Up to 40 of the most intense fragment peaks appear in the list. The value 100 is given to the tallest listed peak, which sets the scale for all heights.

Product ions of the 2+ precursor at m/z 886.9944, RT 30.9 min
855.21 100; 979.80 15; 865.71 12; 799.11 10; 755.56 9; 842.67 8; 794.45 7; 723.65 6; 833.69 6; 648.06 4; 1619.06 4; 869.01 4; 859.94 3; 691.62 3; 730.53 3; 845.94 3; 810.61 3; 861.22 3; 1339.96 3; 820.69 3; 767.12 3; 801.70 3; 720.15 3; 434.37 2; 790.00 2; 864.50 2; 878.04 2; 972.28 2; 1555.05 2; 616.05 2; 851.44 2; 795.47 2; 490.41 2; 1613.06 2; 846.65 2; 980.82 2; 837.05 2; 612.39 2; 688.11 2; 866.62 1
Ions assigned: b1 = 434.37 | b6++ = 648.06 | b7++ = 691.62 | b8++ = 720.15 | b9++ = 755.56 | y9 = 794.45 | y9 M+1 = 795.47 | b10++ = 799.11 | b11++ = 842.67 | prec-H2O++ = 878.04 | b3 = 979.80 | b3 M+1 = 980.82 | y11 = 1339.96
Peptide call: (+304.21)-ELK(+304.21)PM(+15.99)ASGASSA, probability 0.99
PTMs: a TMTpro tag on the N-terminus, a TMTpro tag on K3 and oxidation on M5; Elemental formula: C63[13C]14H131N15[15N]4O25S; Calculated mass: 1771.9635 Da; Share of listed intensity explained: 28%; Cleavages seen: 8 of 11; Source protein: Choline transporter-like protein 1 (SLC44A1, Q8WWI5); Protein positions: 646-657

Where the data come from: In terms of species, the sample is from Homo sapiens. The sample: strain: Ramos; material: cells. Protease for the digest: trypsin. The data were collected using CID fragmentation. Fragment tolerance: 0.5 m/z.